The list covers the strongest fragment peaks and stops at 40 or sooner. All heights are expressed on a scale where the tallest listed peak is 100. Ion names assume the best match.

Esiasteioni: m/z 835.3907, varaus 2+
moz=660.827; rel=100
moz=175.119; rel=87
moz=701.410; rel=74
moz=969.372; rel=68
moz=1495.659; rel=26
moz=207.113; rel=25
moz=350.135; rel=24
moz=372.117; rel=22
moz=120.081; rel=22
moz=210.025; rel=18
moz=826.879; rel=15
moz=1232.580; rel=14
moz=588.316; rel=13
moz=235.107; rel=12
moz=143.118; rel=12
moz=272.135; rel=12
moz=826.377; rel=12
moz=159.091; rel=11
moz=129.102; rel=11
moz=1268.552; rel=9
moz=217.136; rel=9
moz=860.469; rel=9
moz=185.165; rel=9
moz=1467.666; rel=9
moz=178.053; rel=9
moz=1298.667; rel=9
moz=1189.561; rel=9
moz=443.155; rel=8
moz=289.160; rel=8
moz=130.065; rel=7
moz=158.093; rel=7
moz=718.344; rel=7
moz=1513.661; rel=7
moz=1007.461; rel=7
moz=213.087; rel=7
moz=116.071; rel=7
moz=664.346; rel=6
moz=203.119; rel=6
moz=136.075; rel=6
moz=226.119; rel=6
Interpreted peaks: 120.081 (Imm-F), 158.093 (y1-17), 159.091 (Imm-W), 175.119 (y1), 207.113 (a2), 226.119 (internal PQ), 235.107 (b2), 272.135 (y2-17), 289.160 (y2), 372.117 (b3), 443.155 (b4), 701.410 (y5), 718.344 (y11^2), 826.377 (precursor-18^2), 826.879 (precursor-17^2), 969.372 (b8), 1268.552 (b10), 1298.667 (y10), 1467.666 (a12), 1495.659 (b12)
Shortlist:
#1 SFDAPQWDLWLNR, carrying a sodium ion in place of a proton (+21.982 Da) at an undetermined site 90%
From protein: Chromosome passenger complex (CPC) protein INCENP N terminal (LtaPh_3539500, A0A640KUY9)
Residues: 53-65

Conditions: The study's record names Leishmania tarentolae and Trypanosoma cruzi cruzi. Digested with trypsin. Recorded with HCD fragmentation (instrument: Q Exactive).